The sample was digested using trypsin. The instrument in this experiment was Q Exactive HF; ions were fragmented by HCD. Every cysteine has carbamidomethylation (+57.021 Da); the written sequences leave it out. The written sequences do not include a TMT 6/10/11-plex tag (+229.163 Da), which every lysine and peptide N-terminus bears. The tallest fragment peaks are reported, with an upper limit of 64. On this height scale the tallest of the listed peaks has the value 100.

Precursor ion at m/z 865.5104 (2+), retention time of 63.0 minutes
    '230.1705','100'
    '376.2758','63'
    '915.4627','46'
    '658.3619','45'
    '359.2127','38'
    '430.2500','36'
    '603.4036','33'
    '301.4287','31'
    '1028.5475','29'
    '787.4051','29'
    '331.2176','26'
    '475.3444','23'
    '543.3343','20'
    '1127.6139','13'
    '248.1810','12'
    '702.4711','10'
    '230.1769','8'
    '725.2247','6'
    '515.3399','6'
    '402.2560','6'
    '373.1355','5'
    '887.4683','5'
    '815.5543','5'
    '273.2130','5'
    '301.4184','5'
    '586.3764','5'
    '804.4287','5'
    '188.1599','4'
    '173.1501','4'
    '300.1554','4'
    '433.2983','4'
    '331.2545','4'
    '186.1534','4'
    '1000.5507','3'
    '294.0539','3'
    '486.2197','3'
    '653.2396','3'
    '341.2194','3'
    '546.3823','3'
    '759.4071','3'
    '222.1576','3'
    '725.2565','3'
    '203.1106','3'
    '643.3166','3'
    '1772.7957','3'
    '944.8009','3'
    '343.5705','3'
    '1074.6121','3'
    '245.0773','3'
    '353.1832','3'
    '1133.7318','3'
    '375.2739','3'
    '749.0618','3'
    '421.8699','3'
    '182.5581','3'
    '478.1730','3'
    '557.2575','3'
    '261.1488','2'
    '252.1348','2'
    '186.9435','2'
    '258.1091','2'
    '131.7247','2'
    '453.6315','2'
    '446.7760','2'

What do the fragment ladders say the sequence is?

Neutral precursor mass: 1729.006 Da, from m/z 865.5104 at charge 2+.

Take water plus a proton (19.018) as the start and read the y series from the C-terminus:
y1 376.2758: +357.2580 = K(+229.16)
y2 475.3444: +99.0686 = V
y3 603.4036: +128.0592 = Q
y4 702.4711: +99.0675 = V
y5 815.5543: +113.0832 = L/I
From the last y ion to the whole peptide (MH+): 914.46 = a gap that this step does not resolve

Start at 1.007 (a proton) and follow the b series from the N-terminus:
b1 359.2127: +358.2054 = E with the terminal +229.16
b2 430.2500: +71.0373 = A
b3 543.3343: +113.0843 = L/I
b4 658.3619: +115.0276 = D
b5 787.4051: +129.0432 = E
b6 915.4627: +128.0576 = Q
b7 1028.5475: +113.0848 = L/I
b8 1127.6139: +99.0664 = V
Step from the last b ion to MH+ less water: 584.39 = a gap that this step does not resolve

The match is the peptide EALDEQLVQVK. Its calculated mass is 1729.003 Da. Caveat: nothing in these steps tells L from I.

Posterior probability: 0.99
Peak identities:
- whole tag, 230.1705
- internal DE, 245.0773
- internal EQ, 258.1091
- internal ALD, 300.1554
- a1, 331.2176
- internal QLV, 341.2194
- b1, 359.2127
- internal DEQ, 373.1355
- y1, 376.2758
- a2, 402.2560
- b2, 430.2500
- y2, 475.3444
- internal LDEQ, 486.2197
- a3, 515.3399
- b3, 543.3343
- y3-NH3, 586.3764
- y3, 603.4036
- b4, 658.3619
- y4, 702.4711
- a5, 759.4071
- b5, 787.4051
- y5, 815.5543
- a6, 887.4683
- b6, 915.4627
- a7, 1000.5507
- b7, 1028.5475
- b8, 1127.6139